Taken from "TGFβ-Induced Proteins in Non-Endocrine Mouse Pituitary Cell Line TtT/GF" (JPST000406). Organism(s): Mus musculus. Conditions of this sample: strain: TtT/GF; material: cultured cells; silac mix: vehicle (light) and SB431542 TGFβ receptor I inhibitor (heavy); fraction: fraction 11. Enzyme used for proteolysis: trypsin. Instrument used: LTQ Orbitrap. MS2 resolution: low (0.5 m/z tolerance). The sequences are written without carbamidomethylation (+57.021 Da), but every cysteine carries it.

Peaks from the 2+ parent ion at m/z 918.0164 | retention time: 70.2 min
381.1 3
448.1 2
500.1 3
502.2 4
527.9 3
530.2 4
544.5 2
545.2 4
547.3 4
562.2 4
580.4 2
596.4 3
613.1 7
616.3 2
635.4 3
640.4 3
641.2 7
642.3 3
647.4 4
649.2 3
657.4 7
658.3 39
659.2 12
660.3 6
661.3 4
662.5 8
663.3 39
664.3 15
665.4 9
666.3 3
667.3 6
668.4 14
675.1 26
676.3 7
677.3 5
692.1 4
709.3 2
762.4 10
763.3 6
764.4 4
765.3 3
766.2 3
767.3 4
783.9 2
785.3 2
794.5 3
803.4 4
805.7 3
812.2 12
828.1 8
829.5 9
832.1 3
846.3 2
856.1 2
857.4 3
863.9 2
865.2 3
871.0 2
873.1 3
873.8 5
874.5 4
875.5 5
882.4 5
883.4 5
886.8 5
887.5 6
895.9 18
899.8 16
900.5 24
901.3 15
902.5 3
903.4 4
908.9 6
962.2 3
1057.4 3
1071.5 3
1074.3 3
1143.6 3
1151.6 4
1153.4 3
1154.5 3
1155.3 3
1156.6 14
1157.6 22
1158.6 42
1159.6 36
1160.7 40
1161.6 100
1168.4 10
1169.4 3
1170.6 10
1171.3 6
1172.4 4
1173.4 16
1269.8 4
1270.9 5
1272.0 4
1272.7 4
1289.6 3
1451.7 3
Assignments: -
Rank 1: unknown
Neutral mass: 1834.018 Da